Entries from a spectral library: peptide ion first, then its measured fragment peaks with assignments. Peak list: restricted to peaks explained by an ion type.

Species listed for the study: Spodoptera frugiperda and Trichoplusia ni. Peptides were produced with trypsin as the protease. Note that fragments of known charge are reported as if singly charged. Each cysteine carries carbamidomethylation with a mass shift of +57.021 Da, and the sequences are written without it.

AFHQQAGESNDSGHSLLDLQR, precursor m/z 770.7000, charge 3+
mass=175.12 | intensity=192 | ann=y_1;
mass=191.12 | intensity=100 | ann=a_2;
mass=266.12 | intensity=97 | ann=HQ internal;
mass=356.17 | intensity=466 | ann=b_3;
mass=416.26 | intensity=427 | ann=y_3;
mass=484.24 | intensity=156 | ann=b_4;
mass=531.29 | intensity=172 | ann=y_4;
mass=612.29 | intensity=108 | ann=b_5;
mass=644.37 | intensity=156 | ann=y_5;
mass=683.32 | intensity=116 | ann=b_6;
mass=757.46 | intensity=191 | ann=y_6;
mass=841.39 | intensity=101 | ann=y_16-NH3++;
mass=844.49 | intensity=999 | ann=y_7;
mass=849.91 | intensity=143 | ann=y_16++;
mass=905.44 | intensity=180 | ann=y_17-NH3++;
mass=969.44 | intensity=132 | ann=y_18-NH3++;
mass=1125.60 | intensity=171 | ann=y_10
Certainty: 99%

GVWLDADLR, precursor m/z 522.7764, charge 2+
mass=129.10 | intensity=535 | ann=a_2;
mass=157.10 | intensity=56 | ann=b_2;
mass=158.09 | intensity=322 | ann=y_1-NH3;
mass=159.09 | intensity=937 | ann=W immonium;
mass=175.12 | intensity=340 | ann=y_1;
mass=288.20 | intensity=712 | ann=y_2;
mass=343.18 | intensity=203 | ann=b_3;
mass=403.23 | intensity=47 | ann=y_3;
mass=436.21 | intensity=314 | ann=y_7-NH3++;
mass=474.27 | intensity=293 | ann=y_4;
mass=589.29 | intensity=999 | ann=y_5;
mass=702.38 | intensity=982 | ann=y_6;
mass=888.46 | intensity=750 | ann=y_7
Certainty: 99%

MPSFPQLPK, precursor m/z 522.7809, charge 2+
mass=120.08 | intensity=30 | ann=F immonium;
mass=129.10 | intensity=96 | ann=y_1-H2O;
mass=147.11 | intensity=22 | ann=y_1;
mass=157.10 | intensity=55 | ann=PS-CO internal;
mass=167.08 | intensity=16 | ann=PS-H2O internal;
mass=183.15 | intensity=31 | ann=LP-CO internal;
mass=185.09 | intensity=60 | ann=PS internal;
mass=201.11 | intensity=55 | ann=a_2;
mass=211.14 | intensity=19 | ann=LP internal;
mass=226.12 | intensity=84 | ann=PQ internal;
mass=226.16 | intensity=31 | ann=y_2-H2O;
mass=229.10 | intensity=44 | ann=b_2;
mass=244.17 | intensity=156 | ann=y_2;
mass=291.69 | intensity=23 | ann=y_5++;
mass=298.12 | intensity=18 | ann=b_3-H2O;
mass=314.15 | intensity=46 | ann=PSF-H2O internal;
mass=316.13 | intensity=47 | ann=b_3;
mass=332.16 | intensity=35 | ann=PSF internal;
mass=339.20 | intensity=128 | ann=PQL internal;
mass=357.25 | intensity=43 | ann=y_3;
mass=445.19 | intensity=14 | ann=b_4-H2O;
mass=460.22 | intensity=15 | ann=SFPQ internal;
mass=486.27 | intensity=23 | ann=FPQL internal;
mass=557.27 | intensity=39 | ann=PSFPQ internal;
mass=582.36 | intensity=411 | ann=y_5;
mass=670.36 | intensity=95 | ann=PSFPQL internal;
mass=688.31 | intensity=16 | ann=b_6;
mass=729.43 | intensity=163 | ann=y_6;
mass=798.46 | intensity=21 | ann=y_7-H2O;
mass=816.46 | intensity=401 | ann=y_7;
mass=895.51 | intensity=23 | ann=y_8-H2O;
mass=913.52 | intensity=999 | ann=y_8
Certainty: 99%